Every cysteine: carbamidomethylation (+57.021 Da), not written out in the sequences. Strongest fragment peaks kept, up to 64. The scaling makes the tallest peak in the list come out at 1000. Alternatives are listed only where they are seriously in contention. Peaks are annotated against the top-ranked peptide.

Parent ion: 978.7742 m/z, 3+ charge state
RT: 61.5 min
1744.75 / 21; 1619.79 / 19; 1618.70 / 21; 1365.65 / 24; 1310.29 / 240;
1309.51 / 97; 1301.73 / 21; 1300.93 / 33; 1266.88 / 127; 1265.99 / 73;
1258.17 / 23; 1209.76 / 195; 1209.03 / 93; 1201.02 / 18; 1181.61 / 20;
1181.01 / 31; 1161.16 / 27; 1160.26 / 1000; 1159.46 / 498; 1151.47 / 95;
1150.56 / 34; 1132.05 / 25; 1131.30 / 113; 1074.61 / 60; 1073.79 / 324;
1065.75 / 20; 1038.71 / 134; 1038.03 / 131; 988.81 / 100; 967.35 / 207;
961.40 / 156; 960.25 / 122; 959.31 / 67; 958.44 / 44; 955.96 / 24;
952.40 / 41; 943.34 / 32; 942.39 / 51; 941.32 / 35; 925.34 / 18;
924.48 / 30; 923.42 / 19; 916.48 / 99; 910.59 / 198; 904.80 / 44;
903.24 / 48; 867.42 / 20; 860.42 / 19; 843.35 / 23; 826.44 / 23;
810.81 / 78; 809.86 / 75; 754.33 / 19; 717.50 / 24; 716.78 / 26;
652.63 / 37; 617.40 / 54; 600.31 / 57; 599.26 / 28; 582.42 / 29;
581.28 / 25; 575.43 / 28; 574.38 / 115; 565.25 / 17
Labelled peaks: 574.38 (y5); 575.43 (y5 iso1); 599.26 (b6-18); 600.31 (b6-17); 617.40 (b6); 716.78 (y12^2+); 809.86 (y14^2+); 826.44 (y7); 843.35 (b9-17); 860.42 (b9); 903.24 (y16^2+); 916.48 (y26^3+); 942.39 (b10-17); 943.34 (b10-17 iso1); 959.31 (b10); 960.25 (y17^2+); 988.81 (y18^2+); 1038.03 (y19^2+); 1073.79 (y20^2+); 1131.30 (y21^2+); 1150.56 (y22-18^2+); 1159.46 (y22^2+); 1181.01 (b23^2+); 1209.03 (y23^2+); 1265.99 (y24^2+); 1309.51 (y25^2+); 1618.70 (y14); 1619.79 (y14 iso1)
Putative peptide: TSQSNVGDAVGNADSVEFNSEHDSPSKR (prob. 99%)
Modified residues: none | Error: -0.5 ppm | Share of listed intensity explained: 43% | Backbone bonds with an ion: 15 of 27 | Protein's organism: Saccharomyces cerevisiae | Measured neutral mass: 2933.301 Da

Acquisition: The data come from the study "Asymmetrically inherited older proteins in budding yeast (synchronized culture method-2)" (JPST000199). Taxon: Saccharomyces cerevisiae. Conditions of this sample: run type: fraction series; material: daughter cells; time: one synchronized cell cycle from virgin G1 cells; fraction: 4. The digest was prepared with trypsin. Measured on LTQ Orbitrap. MS2 resolution: low (0.5 m/z tolerance).